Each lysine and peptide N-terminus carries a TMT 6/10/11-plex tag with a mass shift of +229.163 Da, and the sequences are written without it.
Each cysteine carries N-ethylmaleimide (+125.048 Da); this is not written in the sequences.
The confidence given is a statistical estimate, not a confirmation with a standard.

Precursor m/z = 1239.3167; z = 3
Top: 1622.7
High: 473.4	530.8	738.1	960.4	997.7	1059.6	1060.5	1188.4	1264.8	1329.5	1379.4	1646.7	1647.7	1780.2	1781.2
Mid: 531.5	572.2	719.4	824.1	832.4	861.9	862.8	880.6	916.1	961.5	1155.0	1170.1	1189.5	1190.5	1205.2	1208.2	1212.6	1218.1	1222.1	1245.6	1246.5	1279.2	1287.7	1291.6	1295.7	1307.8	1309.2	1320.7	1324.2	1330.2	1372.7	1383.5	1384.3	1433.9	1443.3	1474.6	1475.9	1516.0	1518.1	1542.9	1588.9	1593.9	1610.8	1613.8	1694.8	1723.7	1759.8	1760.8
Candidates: {"VNEFLQVEGYSNIYAIGDCADTKEPK": "almost certain, 99%"}
PTMs: only the fixed ones
Elemental formula: C158[13C]12H262N35[15N]3O52S
Backbone bonds with an ion: 15 of 25
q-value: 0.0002
Protein match: Ferroptosis suppressor protein 1 (Aifm2, Q8BUE4)
Position in protein: 268-293
Organism: Mus musculus
Precursor neutral mass: 3714.928 Da
Residues the ladder does not order: V1-E3, S11-I13, G17-D18, A20-E24, P25-K26
Fragment assignments: 473.4 y(2) | 572.2 b(3) | 719.4 b(4) | 738.1 y(8)^2 | 832.4 b(5) | 861.9 b(13)^2 | 880.6 y(11)^2 or y(19)-H2O^3 | 916.1 y(12)^2 | 960.4 b(6) | 961.5 b(6) 13C | 997.7 y(13)^2 | 1059.6 b(7) | 1155.0 y(16)^2 | 1188.4 b(8) | 1189.5 b(8) 13C | 1245.6 b(9) | 1246.5 y(7) | 1264.8 y(18)^2 | 1329.5 y(19)^2 | 1433.9 y(21)-H2O^2 | 1474.6 y(8) | 1622.7 b(24)^2 | 1646.7 y(10) | 1647.7 y(10) 13C | 1759.8 y(11) | 1760.8 y(11) 13C

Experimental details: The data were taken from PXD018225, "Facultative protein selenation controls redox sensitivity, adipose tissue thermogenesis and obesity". The sample comes from Mus musculus. The study developed a mass spectrometric method to detect selenium incorporated into proteins in place of sulfur, focusing on thermogenic adipose tissue in mice. It examined facultative selenocysteine incorporation at cysteine sites such as UCP1 C253 and the effect of dietary selenium supplementation. Protein cleavage by trypsin. Fragmentation: CID; instrument: LTQ Orbitrap Velos. Fragment m/z values are accurate only to about 0.5.